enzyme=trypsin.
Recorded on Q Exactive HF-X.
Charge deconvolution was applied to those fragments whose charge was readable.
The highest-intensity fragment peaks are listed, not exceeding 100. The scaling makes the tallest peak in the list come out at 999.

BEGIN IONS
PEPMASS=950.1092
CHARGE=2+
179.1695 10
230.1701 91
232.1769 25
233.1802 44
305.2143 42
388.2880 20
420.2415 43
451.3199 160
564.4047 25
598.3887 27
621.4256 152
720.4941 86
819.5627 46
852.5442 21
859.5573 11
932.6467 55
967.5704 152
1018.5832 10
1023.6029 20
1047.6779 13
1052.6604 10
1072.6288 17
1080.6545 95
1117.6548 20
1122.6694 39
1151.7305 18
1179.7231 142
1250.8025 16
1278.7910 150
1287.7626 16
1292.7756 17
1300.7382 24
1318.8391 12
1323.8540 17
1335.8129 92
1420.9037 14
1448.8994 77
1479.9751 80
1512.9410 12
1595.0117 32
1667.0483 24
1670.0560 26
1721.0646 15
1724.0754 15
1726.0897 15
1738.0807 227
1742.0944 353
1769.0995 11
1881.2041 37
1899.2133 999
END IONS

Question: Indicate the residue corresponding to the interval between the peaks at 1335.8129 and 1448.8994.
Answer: The two peaks differ by 113.0865; this matches leucine or isoleucine (L/I), residue mass 113.0841.

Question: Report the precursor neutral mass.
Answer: M = (m/z − 1.00728) × 2 = 1898.204 Da.

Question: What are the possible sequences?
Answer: (+304.21)-DK(+304.21)DIVVGIK(+304.21)
ID confidence: confident

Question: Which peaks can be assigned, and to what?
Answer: 451.3199 (y1) | 564.4047 (y2) | 621.4256 (y3) | 720.4941 (y4) | 819.5627 (y5) | 932.6467 (y6) | 1047.6779 (y7) | 1479.9751 (y8) | 420.2415 (b1) | 852.5442 (b2) | 967.5704 (b3) | 1080.6545 (b4) | 1179.7231 (b5) | 1278.7910 (b6) | 1335.8129 (b7) | 1448.8994 (b8) | 1052.6604 (a4) | 1151.7305 (a5) | 1250.8025 (a6) | 1420.9037 (a8) | 1899.2133 (prec) | 305.2143 (cleaved tag)